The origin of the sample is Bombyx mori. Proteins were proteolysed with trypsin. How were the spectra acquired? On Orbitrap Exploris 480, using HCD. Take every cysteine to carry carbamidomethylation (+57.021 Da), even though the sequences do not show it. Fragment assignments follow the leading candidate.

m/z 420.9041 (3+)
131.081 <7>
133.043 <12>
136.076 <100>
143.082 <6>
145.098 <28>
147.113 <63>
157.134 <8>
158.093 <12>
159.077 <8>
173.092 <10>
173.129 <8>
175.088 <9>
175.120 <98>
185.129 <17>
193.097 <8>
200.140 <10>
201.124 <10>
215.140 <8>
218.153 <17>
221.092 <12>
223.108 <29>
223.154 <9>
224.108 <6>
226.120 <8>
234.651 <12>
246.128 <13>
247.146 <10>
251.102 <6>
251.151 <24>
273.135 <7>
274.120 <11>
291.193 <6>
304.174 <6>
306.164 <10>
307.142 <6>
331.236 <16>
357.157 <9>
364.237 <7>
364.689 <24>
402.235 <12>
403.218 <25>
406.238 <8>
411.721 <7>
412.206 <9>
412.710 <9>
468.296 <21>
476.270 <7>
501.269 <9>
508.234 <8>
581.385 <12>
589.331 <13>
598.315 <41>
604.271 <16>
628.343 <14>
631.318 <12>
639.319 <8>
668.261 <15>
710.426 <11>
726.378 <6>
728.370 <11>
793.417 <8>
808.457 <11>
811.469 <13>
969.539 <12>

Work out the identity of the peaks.
mz,ion
147.113,y1 +K
218.153,y2 +A
331.236,y3 +L
468.296,y4 +H
234.651,y4 2+
581.385,y5 +L
291.193,y5 2+
710.426,y6 +E
811.469,y7 +T
406.238,y7 2+
969.539,y9 +GT
793.417,b7
200.140,y2-H2O
201.124,y2-NH3
476.270,y9-H2O 2+
364.237,int. LHL
136.076,imm. Y

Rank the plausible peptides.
{"KYGTTELHLAK": "99%"}

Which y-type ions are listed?
y1, y2, y3, y4, y5, y6, y7 and y9.